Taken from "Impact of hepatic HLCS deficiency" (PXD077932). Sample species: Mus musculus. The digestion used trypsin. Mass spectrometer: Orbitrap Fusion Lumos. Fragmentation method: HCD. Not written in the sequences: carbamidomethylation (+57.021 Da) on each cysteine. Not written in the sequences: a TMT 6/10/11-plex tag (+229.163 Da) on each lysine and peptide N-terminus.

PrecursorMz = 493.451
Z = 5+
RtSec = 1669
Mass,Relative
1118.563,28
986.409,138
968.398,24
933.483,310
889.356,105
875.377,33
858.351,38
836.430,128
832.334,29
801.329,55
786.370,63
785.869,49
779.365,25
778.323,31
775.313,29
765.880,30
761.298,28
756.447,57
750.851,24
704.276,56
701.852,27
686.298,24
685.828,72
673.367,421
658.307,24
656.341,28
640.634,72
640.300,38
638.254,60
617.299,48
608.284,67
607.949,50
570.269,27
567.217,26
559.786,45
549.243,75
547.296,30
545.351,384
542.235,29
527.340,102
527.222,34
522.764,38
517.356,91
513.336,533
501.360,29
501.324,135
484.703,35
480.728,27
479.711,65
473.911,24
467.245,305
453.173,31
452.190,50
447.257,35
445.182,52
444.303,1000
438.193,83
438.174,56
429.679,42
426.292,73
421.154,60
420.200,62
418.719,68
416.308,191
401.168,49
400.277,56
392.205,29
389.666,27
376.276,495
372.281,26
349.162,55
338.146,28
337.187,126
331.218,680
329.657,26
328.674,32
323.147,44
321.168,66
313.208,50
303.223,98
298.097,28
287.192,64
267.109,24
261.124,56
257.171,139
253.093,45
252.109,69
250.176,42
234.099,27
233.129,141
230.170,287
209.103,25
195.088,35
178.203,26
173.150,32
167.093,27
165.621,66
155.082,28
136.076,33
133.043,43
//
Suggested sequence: TLTPGGHAEHDGQPYCHK (prob. 99%)
Monoisotopic mass: 2462.2167 Da
Share of listed intensity explained: 79%
Bonds covered: 15 of 17
Organism: Mus musculus
Measured neutral mass: 2462.219 Da
Matched peaks: 133.043 C(cam) immonium; 136.076 Y immonium; 155.082 int(PG); 167.093 int(GH-CO); 195.088 int(GH); 209.103 int(HA); 230.170 cleaved tag; 233.129 int(PY-CO); 252.109 int(GGH); 253.093 int(HD); 257.171 y2^2; 261.124 int(PY); 267.109 int(EH); 298.097 int(CH); 303.223 a1; 323.147 int(GGHA); 328.674 y3-NH3^2; 331.218 b1; 337.187 y3^2; 338.146 int(HAE); 349.162 int(PGGH); 376.276 y1; 416.308 a2; 418.719 y4^2; 420.200 int(PGGHA); 421.154 int(PYC); 426.292 b2-H2O; 438.174 int(HDGQ); 444.303 b2; 447.257 b7^2; 453.173 int(AEHD); 467.245 y5^2; 513.336 y2; 517.356 a3; 522.764 y6-NH3^2; 527.340 b3-H2O; 545.351 b3; 547.296 b9^2; 549.243 int(PGGHAE); 559.786 y7^2; 607.949 y14^3; 608.284 y14^3 13C; 617.299 y8^2; 640.300 y15^3; 640.634 y15^3 13C; 656.341 y3-NH3; 673.367 y3; 685.828 y9^2; 701.852 b12^2; 756.447 b6; 765.880 b13^2; 785.869 y11^2; 786.370 y11^2 13C; 836.430 y4; 933.483 y5; 1118.563 y7